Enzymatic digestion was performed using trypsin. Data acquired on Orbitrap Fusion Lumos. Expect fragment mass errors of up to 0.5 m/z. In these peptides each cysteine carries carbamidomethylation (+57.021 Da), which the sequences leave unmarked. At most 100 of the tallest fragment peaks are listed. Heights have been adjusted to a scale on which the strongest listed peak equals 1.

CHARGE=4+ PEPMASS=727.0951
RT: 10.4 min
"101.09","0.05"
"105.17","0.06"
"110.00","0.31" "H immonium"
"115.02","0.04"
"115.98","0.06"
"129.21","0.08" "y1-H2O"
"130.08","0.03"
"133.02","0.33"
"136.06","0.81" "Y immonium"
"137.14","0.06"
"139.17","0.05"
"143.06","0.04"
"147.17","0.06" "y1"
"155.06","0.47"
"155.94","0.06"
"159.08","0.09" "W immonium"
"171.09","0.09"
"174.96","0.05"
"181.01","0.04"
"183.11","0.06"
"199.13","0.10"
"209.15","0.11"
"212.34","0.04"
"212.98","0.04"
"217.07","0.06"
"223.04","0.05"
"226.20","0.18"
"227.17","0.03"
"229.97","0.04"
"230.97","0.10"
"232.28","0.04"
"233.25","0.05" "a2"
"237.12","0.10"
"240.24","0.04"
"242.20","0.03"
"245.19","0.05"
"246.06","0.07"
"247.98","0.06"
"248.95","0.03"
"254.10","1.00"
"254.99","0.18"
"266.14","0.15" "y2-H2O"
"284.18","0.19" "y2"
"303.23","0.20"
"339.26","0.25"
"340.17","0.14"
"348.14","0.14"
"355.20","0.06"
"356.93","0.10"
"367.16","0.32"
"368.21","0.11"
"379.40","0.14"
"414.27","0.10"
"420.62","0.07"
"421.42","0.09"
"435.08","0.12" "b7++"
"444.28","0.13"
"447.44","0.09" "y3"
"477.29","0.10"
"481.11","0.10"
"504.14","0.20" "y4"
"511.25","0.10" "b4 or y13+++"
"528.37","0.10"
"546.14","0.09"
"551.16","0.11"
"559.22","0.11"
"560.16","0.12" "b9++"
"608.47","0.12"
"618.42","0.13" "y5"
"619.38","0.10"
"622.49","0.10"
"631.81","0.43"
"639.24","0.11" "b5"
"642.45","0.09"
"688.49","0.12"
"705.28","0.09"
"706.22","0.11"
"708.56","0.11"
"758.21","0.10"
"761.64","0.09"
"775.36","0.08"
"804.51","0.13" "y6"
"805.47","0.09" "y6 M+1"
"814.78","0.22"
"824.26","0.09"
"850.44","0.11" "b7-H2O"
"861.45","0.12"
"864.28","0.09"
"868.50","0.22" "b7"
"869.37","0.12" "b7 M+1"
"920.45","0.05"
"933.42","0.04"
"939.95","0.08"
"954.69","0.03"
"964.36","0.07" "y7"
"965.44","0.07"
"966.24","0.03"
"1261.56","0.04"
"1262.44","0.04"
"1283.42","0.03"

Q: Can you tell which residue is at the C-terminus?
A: Lysine [K].

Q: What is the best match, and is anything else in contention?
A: YPIHQTQYSCPGVLPTVCWNGYHK (99%)

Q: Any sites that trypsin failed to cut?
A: None present.

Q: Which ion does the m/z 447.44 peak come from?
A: The ion at m/z 447.44 is y3, corresponding to the last 3 residues (YHK), charge 1+.